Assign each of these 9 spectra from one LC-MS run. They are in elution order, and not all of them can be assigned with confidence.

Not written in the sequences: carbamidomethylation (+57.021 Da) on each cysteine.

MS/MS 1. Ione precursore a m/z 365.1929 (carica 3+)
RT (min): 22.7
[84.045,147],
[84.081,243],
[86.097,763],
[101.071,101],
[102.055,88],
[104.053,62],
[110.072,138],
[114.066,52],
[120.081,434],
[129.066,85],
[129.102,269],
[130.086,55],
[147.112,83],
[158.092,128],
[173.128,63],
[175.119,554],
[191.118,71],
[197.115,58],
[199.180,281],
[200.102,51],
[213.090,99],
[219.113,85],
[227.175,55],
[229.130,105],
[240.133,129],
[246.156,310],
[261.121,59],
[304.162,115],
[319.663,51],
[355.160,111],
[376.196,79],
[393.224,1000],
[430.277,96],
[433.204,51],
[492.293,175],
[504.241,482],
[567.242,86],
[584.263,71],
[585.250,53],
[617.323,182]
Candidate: QKDETVFAR
P(correct): 0.99
Peak annotations: immonium E-H2O = 84.045; immonium K-NH3 = 84.081; a1 = 101.071; immonium E = 102.055; b2-H2O++ = 120.081; y1-NH3 = 158.092; y1 = 175.119; int FA-CO = 191.118; y3++ = 197.115; int FA = 219.113; y2-NH3 = 229.130; b2-NH3 = 240.133; y2 = 246.156; b3-NH3 = 355.160; y3-NH3 = 376.196; y3 = 393.224; y4 = 492.293; b5-H2O = 584.263; b5-NH3 = 585.250

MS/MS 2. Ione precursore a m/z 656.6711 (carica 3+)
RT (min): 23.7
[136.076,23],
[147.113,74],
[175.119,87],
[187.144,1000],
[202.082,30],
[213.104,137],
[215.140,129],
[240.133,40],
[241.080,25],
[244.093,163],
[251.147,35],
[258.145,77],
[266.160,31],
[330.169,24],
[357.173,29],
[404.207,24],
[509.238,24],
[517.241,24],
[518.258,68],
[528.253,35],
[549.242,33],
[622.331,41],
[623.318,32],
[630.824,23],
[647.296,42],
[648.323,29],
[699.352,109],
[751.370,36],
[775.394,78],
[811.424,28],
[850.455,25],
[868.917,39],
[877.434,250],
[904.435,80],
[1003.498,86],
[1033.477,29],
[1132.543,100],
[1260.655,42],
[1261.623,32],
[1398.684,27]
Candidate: TIDQIHKEVEKENQEK
P(correct): 0.99
Peak annotations: y1 = 147.113; a2 = 187.144; b2 = 215.140; int DQ = 244.093; int IH = 251.147; y2-H2O = 258.145; int HK = 266.160; b3 = 330.169; y3 = 404.207; y4 = 518.258; y10++ = 630.824; y5 = 647.296; y11++ = 699.352; y6 = 775.394; y13-NH3++ = 811.424; y14-NH3++ = 868.917; y14++ = 877.434; y7 = 904.435; y8 = 1003.498; y9 = 1132.543; y10 = 1260.655

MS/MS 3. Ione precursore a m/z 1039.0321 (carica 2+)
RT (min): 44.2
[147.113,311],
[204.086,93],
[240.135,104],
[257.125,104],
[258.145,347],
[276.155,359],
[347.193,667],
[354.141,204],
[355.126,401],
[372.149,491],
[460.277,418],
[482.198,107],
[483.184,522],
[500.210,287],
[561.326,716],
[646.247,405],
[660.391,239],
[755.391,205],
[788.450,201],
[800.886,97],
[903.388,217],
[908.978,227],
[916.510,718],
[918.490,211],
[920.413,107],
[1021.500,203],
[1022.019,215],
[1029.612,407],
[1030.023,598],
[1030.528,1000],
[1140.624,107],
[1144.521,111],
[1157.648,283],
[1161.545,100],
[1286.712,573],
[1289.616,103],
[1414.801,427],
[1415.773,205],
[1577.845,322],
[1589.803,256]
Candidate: QDQQYKEQLGAQVTLAEK
P(correct): 0.99
Peak annotations: y1 = 147.113; int QQ = 257.125; y2-H2O = 258.145; y2 = 276.155; y3 = 347.193; b3-H2O = 354.141; b3-NH3 = 355.126; b3 = 372.149; y4 = 460.277; b4-H2O = 482.198; b4-NH3 = 483.184; b4 = 500.210; y5 = 561.326; b5-NH3 = 646.247; y6 = 660.391; y7 = 788.450; b14-NH3++ = 800.886; b7-NH3 = 903.388; y16-NH3++ = 908.978; y9 = 916.510; b7 = 920.413; y10 = 1029.612; precursor-H2O++ = 1030.023; precursor-NH3++ = 1030.528; y11-NH3 = 1140.624; b9-NH3 = 1144.521; y11 = 1157.648; b9 = 1161.545; y12 = 1286.712; b11 = 1289.616; y13 = 1414.801; y14 = 1577.845

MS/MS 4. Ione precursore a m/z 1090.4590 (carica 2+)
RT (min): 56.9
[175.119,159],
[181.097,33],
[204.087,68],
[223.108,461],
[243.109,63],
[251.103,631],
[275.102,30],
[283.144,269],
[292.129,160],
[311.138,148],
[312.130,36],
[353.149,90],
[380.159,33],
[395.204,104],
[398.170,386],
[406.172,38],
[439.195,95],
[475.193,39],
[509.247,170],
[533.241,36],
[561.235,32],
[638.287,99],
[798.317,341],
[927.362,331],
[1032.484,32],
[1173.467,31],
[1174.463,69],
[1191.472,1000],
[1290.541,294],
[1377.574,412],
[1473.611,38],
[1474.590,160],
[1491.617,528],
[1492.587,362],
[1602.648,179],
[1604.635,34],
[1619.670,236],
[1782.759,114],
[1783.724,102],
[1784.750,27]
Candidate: SYFYQNSVTYECENGYR
P(correct): 0.99
Peak annotations: y1 = 175.119; a2 = 223.108; int QN = 243.109; b2 = 251.103; int YF-CO = 283.144; int YQ = 292.129; int YF = 311.138; b3-H2O = 380.159; y3 = 395.204; b3 = 398.170; int YQN = 406.172; int FYQ = 439.195; y4 = 509.247; a4 = 533.241; b4 = 561.235; y5 = 638.287; y6 = 798.317; y7 = 927.362; y9-H2O = 1173.467; y9 = 1191.472; y10 = 1290.541; y11 = 1377.574; y12-H2O = 1473.611; y12-NH3 = 1474.590; y12 = 1491.617; y13-NH3 = 1602.648; y13 = 1619.670

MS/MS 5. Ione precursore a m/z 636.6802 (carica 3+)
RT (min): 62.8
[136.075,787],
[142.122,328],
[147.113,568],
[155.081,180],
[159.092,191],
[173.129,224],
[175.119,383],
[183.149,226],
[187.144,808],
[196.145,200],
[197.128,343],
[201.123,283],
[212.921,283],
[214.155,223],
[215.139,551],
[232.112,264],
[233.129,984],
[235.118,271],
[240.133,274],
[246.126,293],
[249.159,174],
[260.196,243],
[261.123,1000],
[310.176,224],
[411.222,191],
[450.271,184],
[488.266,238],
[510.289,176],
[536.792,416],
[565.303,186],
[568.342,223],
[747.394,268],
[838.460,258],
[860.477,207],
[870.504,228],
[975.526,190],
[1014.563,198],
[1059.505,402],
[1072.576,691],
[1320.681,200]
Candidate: ITPYITFPHQTVVTYK
P(correct): 0.99
Peak annotations: immonium Y = 136.075; y1 = 147.113; int TV-CO = 173.129; a2 = 187.144; b2-H2O = 197.128; int TV = 201.123; b2 = 215.139; int PY-CO = 233.129; int PH = 235.118; int PY = 261.123; y2 = 310.176; y3 = 411.222; y8++ = 488.266; y4 = 510.289; y9++ = 536.792; y14+++ = 565.303; y7 = 838.460; y8 = 975.526; y9 = 1072.576; y11 = 1320.681

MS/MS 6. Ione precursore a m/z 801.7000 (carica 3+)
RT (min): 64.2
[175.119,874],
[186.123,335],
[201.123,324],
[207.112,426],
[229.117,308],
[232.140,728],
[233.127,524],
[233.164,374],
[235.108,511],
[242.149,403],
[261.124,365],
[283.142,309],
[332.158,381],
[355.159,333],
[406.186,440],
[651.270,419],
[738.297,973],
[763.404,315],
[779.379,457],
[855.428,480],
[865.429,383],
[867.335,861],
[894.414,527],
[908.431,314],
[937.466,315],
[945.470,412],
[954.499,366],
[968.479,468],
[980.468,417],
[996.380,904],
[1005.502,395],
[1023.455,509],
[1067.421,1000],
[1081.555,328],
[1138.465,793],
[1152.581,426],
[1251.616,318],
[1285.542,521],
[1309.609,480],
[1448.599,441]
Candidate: IQNSVGQQVFFAAEESNM(+15.99)CAR at M+1
P(correct): 0.40
Not ruled out: IQNSVGQQVYFAAEESDMCAR, 0.25
Peak annotations, assuming the first: y1 = 175.119; b2 = 242.149; y3 = 406.186; y11++ = 651.270; b8 = 855.428; b9-NH3 = 937.466; b9 = 954.499; y12 = 1448.599

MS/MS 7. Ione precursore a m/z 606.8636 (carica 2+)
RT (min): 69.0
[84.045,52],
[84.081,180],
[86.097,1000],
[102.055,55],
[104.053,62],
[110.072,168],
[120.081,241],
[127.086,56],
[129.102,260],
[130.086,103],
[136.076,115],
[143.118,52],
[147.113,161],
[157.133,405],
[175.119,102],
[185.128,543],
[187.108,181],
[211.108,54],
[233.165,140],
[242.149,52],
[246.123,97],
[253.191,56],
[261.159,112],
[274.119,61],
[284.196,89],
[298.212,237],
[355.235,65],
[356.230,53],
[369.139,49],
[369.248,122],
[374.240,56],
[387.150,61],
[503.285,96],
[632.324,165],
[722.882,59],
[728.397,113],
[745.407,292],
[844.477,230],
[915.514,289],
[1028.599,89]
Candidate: ALIAVIEEQVK
P(correct): 0.99
Peak annotations: immonium E-H2O = 84.045; immonium K-NH3 = 84.081; immonium L/I = 86.097; immonium E = 102.055; y1-H2O = 129.102; y1-NH3 = 130.086; y1 = 147.113; a2 = 157.133; b2 = 185.128; int IAV = 284.196; b3 = 298.212; y3-H2O = 356.230; int EEQ-H2O = 369.139; b4 = 369.248; y3 = 374.240; int EEQ = 387.150; y4 = 503.285; y5 = 632.324; y6 = 745.407; y7 = 844.477; y8 = 915.514; y9 = 1028.599

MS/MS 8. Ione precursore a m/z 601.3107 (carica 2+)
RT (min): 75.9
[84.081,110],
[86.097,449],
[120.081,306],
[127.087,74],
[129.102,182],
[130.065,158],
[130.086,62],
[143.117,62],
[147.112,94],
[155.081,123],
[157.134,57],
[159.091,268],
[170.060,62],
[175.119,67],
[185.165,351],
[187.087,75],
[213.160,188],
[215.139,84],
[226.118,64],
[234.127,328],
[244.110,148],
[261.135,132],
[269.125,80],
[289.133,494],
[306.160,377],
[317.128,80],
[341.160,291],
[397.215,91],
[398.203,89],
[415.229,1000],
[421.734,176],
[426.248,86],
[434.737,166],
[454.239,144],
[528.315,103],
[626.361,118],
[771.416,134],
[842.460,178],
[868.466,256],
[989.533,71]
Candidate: WFPGWLPGNK
P(correct): 0.99
Peak annotations: immonium K-NH3 = 84.081; immonium L/I = 86.097; immonium F = 120.081; int PG-CO = 127.087; y1-H2O = 129.102; y1-NH3 = 130.086; y1 = 147.112; int PG = 155.081; immonium W = 159.091; int PGN = 269.125; a2 = 306.160; int PGW = 341.160; y4-NH3 = 398.203; y4 = 415.229; y8++ = 434.737; y5 = 528.315; y7 = 771.416; y8 = 868.466

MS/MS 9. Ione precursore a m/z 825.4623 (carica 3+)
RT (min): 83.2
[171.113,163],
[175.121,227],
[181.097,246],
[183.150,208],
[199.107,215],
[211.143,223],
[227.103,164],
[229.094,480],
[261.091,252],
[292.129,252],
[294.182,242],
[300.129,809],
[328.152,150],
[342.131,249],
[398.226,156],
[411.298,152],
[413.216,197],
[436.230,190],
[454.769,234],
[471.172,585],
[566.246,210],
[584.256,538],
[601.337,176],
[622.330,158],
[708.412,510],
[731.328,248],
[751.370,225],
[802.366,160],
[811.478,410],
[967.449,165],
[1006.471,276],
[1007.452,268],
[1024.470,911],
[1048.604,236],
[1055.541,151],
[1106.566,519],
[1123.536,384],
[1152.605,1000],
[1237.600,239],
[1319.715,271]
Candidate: MEVKLPLPLTSLPGTAFANAYIK
P(correct): 0.90
Peak annotations: b2 = 261.091; b8++ = 454.769; b5 = 601.337; b7 = 811.478; y10 = 1055.541; y11 = 1152.605

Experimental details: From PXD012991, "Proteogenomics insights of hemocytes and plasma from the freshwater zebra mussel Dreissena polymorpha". The sample is from Dreissena polymorpha. For digestion, trypsin was used. MS used: Q Exactive.